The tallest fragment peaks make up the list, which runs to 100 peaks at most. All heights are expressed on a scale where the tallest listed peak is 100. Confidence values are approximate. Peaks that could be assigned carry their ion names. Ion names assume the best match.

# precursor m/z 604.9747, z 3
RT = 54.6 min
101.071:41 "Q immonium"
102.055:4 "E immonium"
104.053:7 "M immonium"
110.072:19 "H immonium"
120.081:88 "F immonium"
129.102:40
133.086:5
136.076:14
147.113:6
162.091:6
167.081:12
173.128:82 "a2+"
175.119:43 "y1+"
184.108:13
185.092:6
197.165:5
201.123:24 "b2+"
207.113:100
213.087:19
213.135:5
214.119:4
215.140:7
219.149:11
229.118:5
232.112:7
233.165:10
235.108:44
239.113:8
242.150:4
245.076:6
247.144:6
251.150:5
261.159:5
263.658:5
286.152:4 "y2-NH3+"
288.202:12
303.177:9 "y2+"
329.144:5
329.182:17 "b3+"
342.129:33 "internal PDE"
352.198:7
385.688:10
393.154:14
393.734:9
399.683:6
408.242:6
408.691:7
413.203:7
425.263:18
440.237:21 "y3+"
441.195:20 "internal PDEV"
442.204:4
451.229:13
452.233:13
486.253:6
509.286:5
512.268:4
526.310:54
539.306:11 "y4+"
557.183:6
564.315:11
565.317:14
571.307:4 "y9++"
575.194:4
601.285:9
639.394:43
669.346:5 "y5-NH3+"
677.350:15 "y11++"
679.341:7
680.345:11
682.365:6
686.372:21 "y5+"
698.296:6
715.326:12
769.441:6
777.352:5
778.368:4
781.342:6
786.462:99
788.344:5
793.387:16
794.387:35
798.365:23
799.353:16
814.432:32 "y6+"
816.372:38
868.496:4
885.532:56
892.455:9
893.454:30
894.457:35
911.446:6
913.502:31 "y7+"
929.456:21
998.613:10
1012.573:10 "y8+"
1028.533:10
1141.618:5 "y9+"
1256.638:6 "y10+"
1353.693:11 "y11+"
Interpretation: SLQMPDEVVQFVHQR (prob. 0.99)
PTMs: none
Chemical formula: C79H125N23O24S
Mass error: +1.9 ppm
Intensity explained: 33%
Backbone bonds with an ion: 13 of 14
Neutral mass: 1811.902 Da
Order not fixed by the main ion series: S1-L2

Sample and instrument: The analysed material came from Drosophila melanogaster. Ovaries from about 100 w1118 flies lysed in RIPA buffer, Nxf3 immunoprecipitated with an antibody on protein A/G magnetic beads, trypsin-digested on beads, analysed on a Q Exactive HF and searched with SequestHT in Proteome Discoverer 2.2. Conditions of this sample: strain: w1118; material: ovary; genotype: wild type (control); time: 3-5 days old; treatment: Nxf3 immunoprecipitation; extract: anti-Nxf3 immunoprecipitate, on-bead trypsin digest. The peptides come from proteins digested with trypsin. For these measurements the instrument was Q Exactive HF and fragmentation was done by HCD.